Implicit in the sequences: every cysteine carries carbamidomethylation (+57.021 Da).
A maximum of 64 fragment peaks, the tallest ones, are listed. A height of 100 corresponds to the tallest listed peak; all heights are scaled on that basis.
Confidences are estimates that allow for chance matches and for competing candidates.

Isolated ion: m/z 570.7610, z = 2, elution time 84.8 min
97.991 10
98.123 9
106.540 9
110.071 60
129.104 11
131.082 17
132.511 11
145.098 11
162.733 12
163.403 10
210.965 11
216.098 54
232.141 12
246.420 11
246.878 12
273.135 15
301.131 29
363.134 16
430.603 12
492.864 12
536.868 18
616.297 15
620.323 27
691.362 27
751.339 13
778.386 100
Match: SAGM(ox)SAQIM(ox)GR, probability 99%
Theoretical neutral mass: 1139.5063 Da
Share of listed intensity explained: 47%
Backbone bonds with an ion: 5 of 10
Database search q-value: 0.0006
Protein: Large ribosomal subunit protein uL2 (rplB, P56030)
Protein positions: 158-168
Organism: Helicobacter pylori
Precursor neutral mass: 1139.507 Da
Residues whose order the peaks leave open: S1-G3, Q7-M9, G10-R11
Fragment ions: 131.082 is a2; 216.098 is b3; 232.141 is y2; 363.134 is b4; 620.323 is y5; 691.362 is y6; 778.386 is y7

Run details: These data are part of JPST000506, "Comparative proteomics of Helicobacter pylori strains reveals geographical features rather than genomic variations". Recorded for this sample: organism: Helicobacter pylori. Enzymatic digestion was performed using trypsin.